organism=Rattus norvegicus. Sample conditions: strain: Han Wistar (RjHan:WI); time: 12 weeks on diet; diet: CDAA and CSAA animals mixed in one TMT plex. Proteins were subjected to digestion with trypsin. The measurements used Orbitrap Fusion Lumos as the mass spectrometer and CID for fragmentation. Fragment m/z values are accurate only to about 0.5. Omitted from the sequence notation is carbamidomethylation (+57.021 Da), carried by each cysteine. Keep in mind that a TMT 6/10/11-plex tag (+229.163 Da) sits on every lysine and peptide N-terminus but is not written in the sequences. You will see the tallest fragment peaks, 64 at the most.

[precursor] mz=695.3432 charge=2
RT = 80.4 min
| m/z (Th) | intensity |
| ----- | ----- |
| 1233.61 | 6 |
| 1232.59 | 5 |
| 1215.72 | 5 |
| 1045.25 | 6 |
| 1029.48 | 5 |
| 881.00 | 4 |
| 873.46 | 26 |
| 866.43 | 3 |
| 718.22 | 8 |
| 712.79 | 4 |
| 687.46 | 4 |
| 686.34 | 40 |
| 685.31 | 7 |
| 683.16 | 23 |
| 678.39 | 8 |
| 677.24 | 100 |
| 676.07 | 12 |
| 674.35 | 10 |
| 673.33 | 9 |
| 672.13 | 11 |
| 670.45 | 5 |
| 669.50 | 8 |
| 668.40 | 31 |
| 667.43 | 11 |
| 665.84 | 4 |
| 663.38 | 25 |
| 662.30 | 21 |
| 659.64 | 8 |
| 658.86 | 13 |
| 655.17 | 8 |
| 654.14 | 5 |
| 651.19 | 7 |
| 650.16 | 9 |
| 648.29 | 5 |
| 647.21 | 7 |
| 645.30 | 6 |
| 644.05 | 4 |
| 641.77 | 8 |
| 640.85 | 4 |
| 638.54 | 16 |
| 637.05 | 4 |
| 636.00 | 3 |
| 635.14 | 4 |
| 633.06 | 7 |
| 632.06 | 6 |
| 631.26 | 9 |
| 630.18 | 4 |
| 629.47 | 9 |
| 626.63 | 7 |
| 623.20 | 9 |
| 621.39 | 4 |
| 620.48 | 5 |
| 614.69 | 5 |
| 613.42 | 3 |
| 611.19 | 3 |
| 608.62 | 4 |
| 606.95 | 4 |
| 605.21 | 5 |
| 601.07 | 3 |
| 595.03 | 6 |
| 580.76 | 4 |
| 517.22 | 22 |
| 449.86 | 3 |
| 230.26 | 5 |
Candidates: {"DGDSNPTLGER": "95%"}
Mods: only the fixed ones; Molecular formula: C53[13C]4H93N16[15N]O23; Precursor mass error: -1.2 ppm; Cleavages seen: 3 of 10; Measured neutral mass: 1388.672 Da; Order not shown by the fragments: D1-D3, S4-N5, P6-L8, G9-R11
Marked peaks:
  672.13 y6
  873.46 y8
  517.22 b3
  718.22 b5
  1029.48 b8
  655.17 y6-NH3
  686.34 parent-H2O++